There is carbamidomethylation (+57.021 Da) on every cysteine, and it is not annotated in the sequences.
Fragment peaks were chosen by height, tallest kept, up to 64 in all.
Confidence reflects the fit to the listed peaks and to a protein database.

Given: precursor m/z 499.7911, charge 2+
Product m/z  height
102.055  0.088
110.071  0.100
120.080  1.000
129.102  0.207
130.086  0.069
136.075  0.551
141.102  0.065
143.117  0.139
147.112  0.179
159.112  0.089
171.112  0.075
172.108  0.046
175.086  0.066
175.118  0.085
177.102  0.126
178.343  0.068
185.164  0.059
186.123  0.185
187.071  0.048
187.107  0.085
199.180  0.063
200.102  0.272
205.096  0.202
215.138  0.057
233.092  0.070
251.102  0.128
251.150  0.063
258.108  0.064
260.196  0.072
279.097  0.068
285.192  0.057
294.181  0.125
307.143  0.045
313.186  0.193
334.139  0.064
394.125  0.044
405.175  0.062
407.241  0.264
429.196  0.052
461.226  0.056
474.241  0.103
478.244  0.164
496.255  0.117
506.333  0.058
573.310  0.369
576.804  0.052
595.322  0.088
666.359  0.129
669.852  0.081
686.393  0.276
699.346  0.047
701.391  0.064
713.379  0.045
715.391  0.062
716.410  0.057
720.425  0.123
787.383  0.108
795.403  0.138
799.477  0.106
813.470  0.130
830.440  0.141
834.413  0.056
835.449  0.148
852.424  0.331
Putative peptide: [Carbamyl]-GVLIVNNAR
Reliability: favoured
Observed mass: 997.568 Da
Assigned peaks: y1 at 175.118, y4 at 474.241, y5 at 573.310, y6 at 686.393, y7 at 799.477, b2 at 200.102, b3 at 313.186, a2 at 172.108, a3 at 285.192

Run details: Origin (species): Arabidopsis thaliana. Label-free proteomics of Arabidopsis seedlings overexpressing AtYchF1 or AtRPS7 in their respective knockdown mutant backgrounds. Lines expressing interaction-deficient mutant forms are included to assess the functional significance of the YchF1–RPS7 interaction, with Columbia wild type as a control. Experimental condition: material: whole seedlings; time: 11 days old. The enzyme used for digestion was trypsin. Which instrument and fragmentation? Orbitrap Fusion Lumos and HCD.